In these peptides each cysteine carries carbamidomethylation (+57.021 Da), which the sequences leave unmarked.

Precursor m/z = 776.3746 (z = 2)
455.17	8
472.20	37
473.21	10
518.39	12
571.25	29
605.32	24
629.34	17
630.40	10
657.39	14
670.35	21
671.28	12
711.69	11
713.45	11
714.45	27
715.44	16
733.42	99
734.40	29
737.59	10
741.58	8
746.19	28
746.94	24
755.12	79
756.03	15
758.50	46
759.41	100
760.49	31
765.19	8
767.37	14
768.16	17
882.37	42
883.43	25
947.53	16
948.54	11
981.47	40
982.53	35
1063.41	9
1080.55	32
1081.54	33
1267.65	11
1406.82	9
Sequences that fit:
1. (carb)-SGANVVVNYSGNEAK, probability 80%
Identified fragments:
455.17: b5-NH3
472.20: b5
473.21: b5 M+1
518.39: y5
571.25: b6
605.32: y6
670.35: b7
671.28: b7 M+1
711.69: y14^2+
882.37: y8
883.43: y8 M+1
947.53: b9
948.54: b9 M+1
981.47: y9
1080.55: y10

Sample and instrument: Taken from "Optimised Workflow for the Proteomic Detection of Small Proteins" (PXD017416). The sample comes from Bacillus subtilis subsp. subtilis str. 168. The sample: strain: 168 trp+; material: cells; extract: Lys-C digest; method: LTQ Orbitrap Elite, CID. Note that fragmentation was by CID. Fragment tolerance: 0.5 m/z.